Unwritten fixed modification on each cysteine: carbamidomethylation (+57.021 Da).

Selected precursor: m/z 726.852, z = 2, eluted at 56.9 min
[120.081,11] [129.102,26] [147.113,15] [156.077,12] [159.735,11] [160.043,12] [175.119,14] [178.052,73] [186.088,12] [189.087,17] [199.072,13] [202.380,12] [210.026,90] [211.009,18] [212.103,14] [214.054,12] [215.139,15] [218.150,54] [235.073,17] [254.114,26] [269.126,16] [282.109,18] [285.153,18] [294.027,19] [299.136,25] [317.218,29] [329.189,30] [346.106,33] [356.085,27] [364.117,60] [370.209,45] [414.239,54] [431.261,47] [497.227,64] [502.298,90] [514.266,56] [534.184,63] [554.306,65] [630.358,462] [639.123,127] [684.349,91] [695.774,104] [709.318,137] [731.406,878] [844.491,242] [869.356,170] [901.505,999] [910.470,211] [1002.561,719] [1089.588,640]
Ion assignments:
m/z 147.113: y1
m/z 218.150: y2
m/z 317.218: y3
m/z 431.261: y4
m/z 502.298: y5
m/z 630.358: y7
m/z 731.406: y8
m/z 844.491: y9
m/z 901.505: y10
m/z 1002.561: y11
m/z 1089.588: y12
m/z 364.117: b3
m/z 129.102: y1-H2O
m/z 414.239: y4-NH3
m/z 199.072: b2-H2O
m/z 346.106: b3-H2O
m/z 534.184: b5-H2O
m/z 189.087: a2
m/z 186.088: int AN
m/z 215.139: int LT
m/z 235.073: int M[Oxidation]S
m/z 285.153: int ANV
Top hit: DTM[Oxidation]STGLTGAANVAK
Posterior probability: 99%
Other candidates: nothing close
Formula: C58H101N17O24S; Monoisotopic mass: 1451.6926 Da; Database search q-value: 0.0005; Protein match: Perilipin-4 (PLIN4, Q96Q06); Order not shown by the fragments: D1-M3, G9-A10

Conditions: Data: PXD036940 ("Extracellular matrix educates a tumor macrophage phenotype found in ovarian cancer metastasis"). The sample under study is from Homo sapiens. The study asks whether the tumor extracellular matrix directly educates tumor-associated macrophage phenotypes in ovarian cancer omental metastasis. Patient metastatic tissues were decellularized, and their ECM composition was profiled by ECM-focused proteomics; these profiles were grouped into ECM composition groups and related to disease score and immune cell counts. Monocytes were then cultured on the decellularized tissues. Sample details: clinical group: ovarian cancer metastasis; extract: ECM enrichment, urea solubilization, trypsin digest. Proteolysis was carried out with trypsin. Which instrument? Q Exactive.